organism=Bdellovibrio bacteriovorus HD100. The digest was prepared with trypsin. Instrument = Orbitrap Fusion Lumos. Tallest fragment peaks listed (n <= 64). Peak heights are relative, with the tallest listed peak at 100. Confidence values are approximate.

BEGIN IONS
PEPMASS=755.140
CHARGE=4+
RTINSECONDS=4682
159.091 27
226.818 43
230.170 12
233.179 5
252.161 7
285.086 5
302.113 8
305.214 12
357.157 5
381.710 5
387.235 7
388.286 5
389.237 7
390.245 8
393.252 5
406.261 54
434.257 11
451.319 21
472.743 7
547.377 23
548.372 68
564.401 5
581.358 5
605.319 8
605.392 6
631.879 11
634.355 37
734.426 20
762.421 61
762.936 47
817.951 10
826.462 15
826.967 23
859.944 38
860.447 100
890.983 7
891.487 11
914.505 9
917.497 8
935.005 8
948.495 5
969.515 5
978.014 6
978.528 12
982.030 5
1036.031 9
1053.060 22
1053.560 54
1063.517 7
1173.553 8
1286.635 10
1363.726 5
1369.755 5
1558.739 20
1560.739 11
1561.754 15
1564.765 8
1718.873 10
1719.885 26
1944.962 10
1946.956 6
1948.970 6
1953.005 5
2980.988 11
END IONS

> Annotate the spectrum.
451.319: y1 | 564.401: y2 | 581.358: y7^2 | 631.879: y8^2 | 826.462: y12^2 | 890.983: y13^2 | 978.014: y15^2 | 406.261: b1 | 634.355: b3 | 762.421: b4 | 948.495: b5 | 1063.517: b6 | 547.377: y2-17 | 817.951: y12-17^2 | 969.515: y15-17^2 | 357.157: internal PMQ | 159.091: immonium W | 305.214: tag ion | 826.967: y12^2 M+1 | 891.487: y13^2 M+1

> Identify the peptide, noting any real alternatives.
(+304.21)-TPMQWDSSEQGGFTTGRPWLK(+304.21) (firm)

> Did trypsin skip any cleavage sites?
No.